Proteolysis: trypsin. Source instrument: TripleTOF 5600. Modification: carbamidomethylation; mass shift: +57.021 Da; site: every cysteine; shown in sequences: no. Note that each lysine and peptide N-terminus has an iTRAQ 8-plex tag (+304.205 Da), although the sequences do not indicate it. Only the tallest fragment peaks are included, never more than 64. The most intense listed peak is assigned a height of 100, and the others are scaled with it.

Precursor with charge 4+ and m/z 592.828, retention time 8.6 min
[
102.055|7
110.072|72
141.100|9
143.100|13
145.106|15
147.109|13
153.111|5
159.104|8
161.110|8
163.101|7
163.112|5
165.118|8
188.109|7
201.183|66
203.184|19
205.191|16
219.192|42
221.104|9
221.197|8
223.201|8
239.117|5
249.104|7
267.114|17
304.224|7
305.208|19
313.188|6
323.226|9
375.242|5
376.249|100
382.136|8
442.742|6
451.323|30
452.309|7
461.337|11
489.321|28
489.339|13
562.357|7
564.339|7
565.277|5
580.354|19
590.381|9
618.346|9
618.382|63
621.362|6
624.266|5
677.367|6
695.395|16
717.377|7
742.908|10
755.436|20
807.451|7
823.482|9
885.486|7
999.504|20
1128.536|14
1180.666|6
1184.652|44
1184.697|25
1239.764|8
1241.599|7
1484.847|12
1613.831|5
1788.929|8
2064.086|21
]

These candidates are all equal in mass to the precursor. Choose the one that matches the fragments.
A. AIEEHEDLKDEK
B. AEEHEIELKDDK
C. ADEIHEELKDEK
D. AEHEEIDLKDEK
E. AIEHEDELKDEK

Choice E, AIEHEDELKDEK. b and y ions that find a matching peak: 11 for A, 2 for B, 8 for C, 7 for D and 14 for E.

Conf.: 99%
Identified fragments: 376.249 b1, 110.072 imm(H), 618.382 b3, 1184.652 prec++, 451.323 y1, 755.436 b4, 999.504 b6, 580.354 y2, 695.395 y3, 1128.536 b7, 489.339 b2, 1484.847 y7, 461.337 a2, 590.381 a3, 382.136 int(HED), 1788.929 b10, 564.339 y4++, 102.055 imm(E), 807.451 y8++, 562.357 y2-H2O, 677.367 y3-H2O, 442.742 b5++